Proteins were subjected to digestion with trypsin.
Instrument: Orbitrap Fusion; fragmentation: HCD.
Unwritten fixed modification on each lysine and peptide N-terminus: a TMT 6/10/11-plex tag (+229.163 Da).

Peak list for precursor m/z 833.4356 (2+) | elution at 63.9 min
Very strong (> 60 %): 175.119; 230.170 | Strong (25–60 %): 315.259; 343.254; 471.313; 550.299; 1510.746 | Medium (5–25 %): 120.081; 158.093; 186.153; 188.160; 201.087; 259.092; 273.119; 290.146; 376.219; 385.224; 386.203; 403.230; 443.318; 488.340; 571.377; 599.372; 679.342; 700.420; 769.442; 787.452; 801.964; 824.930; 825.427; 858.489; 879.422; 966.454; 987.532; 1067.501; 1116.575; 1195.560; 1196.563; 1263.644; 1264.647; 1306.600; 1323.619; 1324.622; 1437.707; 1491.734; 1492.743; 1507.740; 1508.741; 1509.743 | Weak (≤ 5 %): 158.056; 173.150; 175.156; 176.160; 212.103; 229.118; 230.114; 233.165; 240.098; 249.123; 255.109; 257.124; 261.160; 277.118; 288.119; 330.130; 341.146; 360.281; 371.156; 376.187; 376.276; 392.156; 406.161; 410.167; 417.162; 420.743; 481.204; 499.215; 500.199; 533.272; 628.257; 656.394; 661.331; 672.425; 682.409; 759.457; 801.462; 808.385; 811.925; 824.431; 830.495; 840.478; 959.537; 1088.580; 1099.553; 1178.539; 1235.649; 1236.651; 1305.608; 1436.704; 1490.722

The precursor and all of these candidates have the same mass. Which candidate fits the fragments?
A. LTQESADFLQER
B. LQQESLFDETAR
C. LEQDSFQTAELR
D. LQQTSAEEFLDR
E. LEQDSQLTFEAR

Option: D; peptide: LQQTSAEEFLDR. Count of matched b and y ions: 4 for A, 8 for B, 4 for C, 20 for D and 4 for E.

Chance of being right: 99%
What each peak is:
  175.12 y1
  290.15 y2
  403.23 y3
  550.30 y4
  679.34 y5
  808.39 y6
  879.42 y7
  966.45 y8
  1067.50 y9
  1195.56 y10
  1323.62 y11
  343.25 b1
  471.31 b2
  599.37 b3
  700.42 b4
  787.45 b5
  858.49 b6
  987.53 b7
  1116.58 b8
  1263.64 b9
  158.09 y1-NH3
  273.12 y2-NH3
  385.22 y3-H2O
  386.20 y3-NH3
  533.27 y4-NH3
  661.33 y5-H2O
  1178.54 y10-NH3
  1305.61 y11-H2O
  1306.60 y11-NH3
  682.41 b4-H2O
  769.44 b5-H2O
  840.48 b6-H2O
  1099.55 b8-NH3
  315.26 a1
  443.32 a2
  571.38 a3
  672.43 a4
  759.46 a5
  830.50 a6
  959.54 a7
  1088.58 a8
  1235.65 a9
  824.43 parent-H2O(2+)
  824.93 parent-NH3(2+)
  201.09 internal-AE
  212.10 internal-QT-H2O
  229.12 internal-LD
  230.11 internal-QT
  233.17 internal-FL-CO
  249.12 internal-EF-CO
  257.12 internal-QQ
  259.09 internal-EE
  261.16 internal-FL
  277.12 internal-EF
  288.12 internal-SAE
  330.13 internal-AEE
  376.19 internal-FLD
  406.16 internal-EEF
  417.16 internal-SAEE
  120.08 imm. F
  230.17 cleaved tag
  825.43 parent-NH3(2+) isotope
  1196.56 y10 isotope
  1236.65 a9 isotope
  1264.65 b9 isotope
  1324.62 y11 isotope